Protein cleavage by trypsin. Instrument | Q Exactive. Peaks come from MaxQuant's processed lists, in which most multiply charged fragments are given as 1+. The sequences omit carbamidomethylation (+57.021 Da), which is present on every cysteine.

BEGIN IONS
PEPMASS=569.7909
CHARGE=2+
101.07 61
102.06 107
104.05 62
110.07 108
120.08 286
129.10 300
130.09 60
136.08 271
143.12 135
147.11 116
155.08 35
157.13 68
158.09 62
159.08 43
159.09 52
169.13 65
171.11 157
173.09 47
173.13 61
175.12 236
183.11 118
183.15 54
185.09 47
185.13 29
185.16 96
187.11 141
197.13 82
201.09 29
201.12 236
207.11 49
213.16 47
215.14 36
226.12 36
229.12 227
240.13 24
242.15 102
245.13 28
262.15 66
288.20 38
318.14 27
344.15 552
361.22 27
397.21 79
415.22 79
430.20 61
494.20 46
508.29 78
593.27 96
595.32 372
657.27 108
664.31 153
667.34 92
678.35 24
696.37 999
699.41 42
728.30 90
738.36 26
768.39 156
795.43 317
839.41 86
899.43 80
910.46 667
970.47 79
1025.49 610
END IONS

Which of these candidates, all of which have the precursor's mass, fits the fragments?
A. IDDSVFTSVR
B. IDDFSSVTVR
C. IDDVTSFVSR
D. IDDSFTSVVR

The answer is C, IDDVTSFVSR.

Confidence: near certain
Explained peaks:
- 175.12: y1
- 262.15: y2
- 361.22: y3
- 508.29: y4
- 595.32: y5
- 696.37: y6
- 795.43: y7
- 910.46: y8
- 1025.49: y9
- 229.12: b2
- 344.15: b3
- 158.09: y1-17
- 245.13: y2-17
- 678.35: y6-18
- 201.12: a2
- 187.11: VS internal
- 120.08: imm F